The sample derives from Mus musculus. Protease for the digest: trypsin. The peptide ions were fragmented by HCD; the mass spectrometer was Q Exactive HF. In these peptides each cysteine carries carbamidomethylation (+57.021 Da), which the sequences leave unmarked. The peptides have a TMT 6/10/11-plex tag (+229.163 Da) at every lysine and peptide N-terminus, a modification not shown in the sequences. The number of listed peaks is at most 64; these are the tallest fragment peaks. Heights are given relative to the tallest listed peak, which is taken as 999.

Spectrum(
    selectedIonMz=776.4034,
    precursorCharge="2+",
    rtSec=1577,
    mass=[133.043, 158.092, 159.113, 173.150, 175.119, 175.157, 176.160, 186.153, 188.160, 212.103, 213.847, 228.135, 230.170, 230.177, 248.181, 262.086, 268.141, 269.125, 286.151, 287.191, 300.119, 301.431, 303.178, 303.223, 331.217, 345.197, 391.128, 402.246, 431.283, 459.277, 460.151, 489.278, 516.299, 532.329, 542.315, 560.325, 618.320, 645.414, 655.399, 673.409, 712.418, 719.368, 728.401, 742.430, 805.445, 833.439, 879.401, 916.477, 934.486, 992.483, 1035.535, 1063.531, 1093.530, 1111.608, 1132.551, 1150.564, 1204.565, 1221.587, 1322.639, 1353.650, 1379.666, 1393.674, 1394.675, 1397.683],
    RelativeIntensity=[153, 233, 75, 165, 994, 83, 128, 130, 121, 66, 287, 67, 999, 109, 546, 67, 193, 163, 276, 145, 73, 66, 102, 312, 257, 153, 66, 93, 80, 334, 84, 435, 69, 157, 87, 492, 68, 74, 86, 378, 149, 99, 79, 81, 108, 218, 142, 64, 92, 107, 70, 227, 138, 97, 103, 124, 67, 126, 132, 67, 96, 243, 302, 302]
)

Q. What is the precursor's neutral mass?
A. A neutral mass of 1550.792 Da follows from (m/z − 1.00728) × 2.

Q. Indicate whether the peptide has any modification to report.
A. Nope.

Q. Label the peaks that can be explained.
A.
- y1 +R, 175.12
- y2 +Q, 303.18
- y3 +V, 402.25
- y4 +S, 489.28
- y5 +E, 618.32
- y6 +T, 719.37
- y7 +C, 879.40
- y8 +L, 992.48
- y9 +T, 1093.53
- y10 +Q, 1221.59
- b1 +T, 331.22
- b2 +Q, 459.28
- b3 +T, 560.33
- b4 +L, 673.41
- b5 +C, 833.44
- b6 +T, 934.49
- b7 +E, 1063.53
- b8 +S, 1150.56
- y1-NH3, 158.09
- y2-NH3, 286.15
- y10-NH3, 1204.57
- b3-H2O, 542.32
- b4-H2O, 655.40
- b6-H2O, 916.48
- b8-H2O, 1132.55
- a1, 303.22
- a2, 431.28
- a3, 532.33
- a4, 645.41
- a5, 805.45
- a7, 1035.54
- int(VQ), 228.14
- int(CT), 262.09
- int(CTE), 391.13
- imm. C(cam), 133.04
- tag ion, 230.17

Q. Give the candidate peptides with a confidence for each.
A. TQTLCTESVQR (confident)

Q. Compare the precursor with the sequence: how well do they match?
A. The error is -0.2 ppm, given a calculated m/z of 776.4035.